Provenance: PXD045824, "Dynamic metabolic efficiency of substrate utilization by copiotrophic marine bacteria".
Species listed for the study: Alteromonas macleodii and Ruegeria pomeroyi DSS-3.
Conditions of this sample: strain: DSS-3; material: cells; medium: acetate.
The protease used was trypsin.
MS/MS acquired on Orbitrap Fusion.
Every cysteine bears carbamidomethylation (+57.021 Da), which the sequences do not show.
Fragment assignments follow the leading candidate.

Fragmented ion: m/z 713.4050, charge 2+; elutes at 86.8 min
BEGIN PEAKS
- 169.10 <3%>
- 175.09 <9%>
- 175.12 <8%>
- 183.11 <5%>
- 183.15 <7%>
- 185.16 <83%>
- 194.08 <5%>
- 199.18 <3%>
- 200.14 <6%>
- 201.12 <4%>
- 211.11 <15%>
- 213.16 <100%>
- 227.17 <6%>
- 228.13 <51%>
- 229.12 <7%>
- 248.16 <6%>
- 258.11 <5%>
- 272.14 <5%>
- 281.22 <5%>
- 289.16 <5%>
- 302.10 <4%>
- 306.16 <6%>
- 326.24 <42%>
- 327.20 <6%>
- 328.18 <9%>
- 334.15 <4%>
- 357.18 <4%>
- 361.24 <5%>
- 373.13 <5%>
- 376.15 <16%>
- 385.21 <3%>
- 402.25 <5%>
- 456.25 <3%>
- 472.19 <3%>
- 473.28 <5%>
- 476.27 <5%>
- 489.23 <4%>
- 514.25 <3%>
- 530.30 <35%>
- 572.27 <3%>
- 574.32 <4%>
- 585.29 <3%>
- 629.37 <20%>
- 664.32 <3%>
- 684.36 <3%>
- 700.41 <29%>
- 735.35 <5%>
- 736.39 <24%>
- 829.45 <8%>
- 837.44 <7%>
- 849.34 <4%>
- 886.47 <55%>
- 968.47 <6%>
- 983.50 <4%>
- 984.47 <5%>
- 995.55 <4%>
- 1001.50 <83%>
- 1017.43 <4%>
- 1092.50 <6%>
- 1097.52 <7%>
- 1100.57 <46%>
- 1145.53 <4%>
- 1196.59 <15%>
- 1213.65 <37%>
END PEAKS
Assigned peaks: y_1 at 175.12 | y_2 at 289.16 | y_3 at 402.25 | y_4 at 473.28 | y_5 at 530.30 | y_6 at 629.37 | y_7 at 700.41 | y_8 at 829.45 | y_9 at 886.47 | y_10 at 1001.50 | y_11 at 1100.57 | y_12 at 1213.65 | b_2 at 213.16 | b_3 at 326.24 | y_2-NH3 at 272.14 | y_10-NH3 at 984.47 | a_2 at 185.16 | int. IL-CO at 199.18 | int. IL at 227.17 | int. GEA at 258.11 | int. DGE at 302.10 | int. LVD at 328.18 | int. GEAV at 357.18 | int. DGEA at 373.13
Call: VILVDGEAVGAINR
Reliability: confident, 99%
Modified residues: none
Elemental formula: C62H108N18O20
Calculated monoisotopic mass: 1424.7987 Da
Matched intensity: 68%
Backbone bonds with an ion: 12 of 13
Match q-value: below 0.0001
Protein: Glutathione synthetase (gshB, Q5LWE1)
Protein positions: 209-222
Organism: Ruegeria pomeroyi
Observed mass: 1424.795 Da
Order not shown by the fragments: V1-I2
Probably mixed in: VQVEMTPYDLTK/2 at m/z 712.36, with b_2 at 228.13 | y_2 at 248.16 | b_3 at 327.20 | y_3 at 361.24 | b_4 at 456.25 | y_4 at 476.27 | y_6 at 736.39 | y_7 at 837.44 | y_8 at 968.47 | y_9 at 1097.52 | y_10 at 1196.59